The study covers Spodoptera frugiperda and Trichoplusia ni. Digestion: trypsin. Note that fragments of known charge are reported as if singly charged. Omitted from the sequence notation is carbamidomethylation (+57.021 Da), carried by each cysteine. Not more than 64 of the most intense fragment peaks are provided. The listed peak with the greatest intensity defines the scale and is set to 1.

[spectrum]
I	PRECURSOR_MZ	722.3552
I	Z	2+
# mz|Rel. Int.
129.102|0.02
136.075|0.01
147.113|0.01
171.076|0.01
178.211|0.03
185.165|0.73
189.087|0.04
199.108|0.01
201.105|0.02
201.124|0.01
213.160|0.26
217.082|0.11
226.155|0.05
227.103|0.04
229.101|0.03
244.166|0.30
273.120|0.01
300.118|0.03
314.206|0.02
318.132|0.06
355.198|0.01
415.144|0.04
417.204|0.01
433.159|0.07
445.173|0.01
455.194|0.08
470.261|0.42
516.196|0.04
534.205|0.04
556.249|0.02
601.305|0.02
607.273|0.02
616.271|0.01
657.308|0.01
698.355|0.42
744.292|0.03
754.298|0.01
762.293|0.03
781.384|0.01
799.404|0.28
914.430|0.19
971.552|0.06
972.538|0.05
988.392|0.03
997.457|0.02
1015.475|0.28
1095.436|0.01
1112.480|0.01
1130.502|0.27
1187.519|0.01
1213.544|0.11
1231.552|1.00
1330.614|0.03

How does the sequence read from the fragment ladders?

The precursor ion (m/z 722.3552, charge 2+) has a neutral mass of 1442.696 Da.

y ions in order from the C-terminus, measured from water plus a proton (19.018):
y1 147.113: +128.095 = K
y2 244.166: +97.053 = P
y4 470.261: +226.095 = a gap that could be E + P
y5 601.305: +131.044 = M
y6 698.355: +97.050 = P
y7 799.404: +101.049 = T
y8 914.430: +115.026 = D
y9 1015.475: +101.045 = T
y10 1130.502: +115.027 = D
y11 1231.552: +101.050 = T
y12 1330.614: +99.062 = V
Last y ion to MH+: 113.09 = L/I

The b-ion series, read from the N-terminus, with a start of 1.007 (one proton):
b2 213.160: +212.153 = a gap that could be L/I + V
b3 314.206: +101.046 = T

Result: LVTDTDTPM<gap 226.095>PK, incomplete where a mass is shown. L stands for leucine or isoleucine, which have the same mass.

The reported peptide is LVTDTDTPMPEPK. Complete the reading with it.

- PE: calculated 226.095, observed 226.095
Whole peptide: calculated 1442.696 Da, measured 1442.696.

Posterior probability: 99%
Annotation: 1231.552 -> y11, 185.165 -> a2, 470.261 -> y4, 698.355 -> y6, 244.166 -> y2, 799.404 -> y7, 1015.475 -> y9, 1130.502 -> y10, 213.160 -> b2, 914.430 -> y8, 217.082 -> internal TD, 1213.544 -> y11-H2O, 455.194 -> internal PMPE, 433.159 -> internal TDTD, 318.132 -> internal TDT, 226.155 -> y2-H2O, 189.087 -> internal TD-CO, 227.103 -> internal PE, 1330.614 -> y12, 300.118 -> internal TDT-H2O, 229.101 -> internal PM, 129.102 -> y1-H2O, 601.305 -> y5, 607.273 -> y11-H2O 2+, 314.206 -> b3, 997.457 -> y9-H2O, 201.105 -> internal PM-CO, 781.384 -> y7-H2O, 355.198 -> y3-H2O, 199.108 -> internal TP, 147.113 -> y1, 201.124 -> internal VT, 657.308 -> y12-NH3 2+, 445.173 -> internal DTPM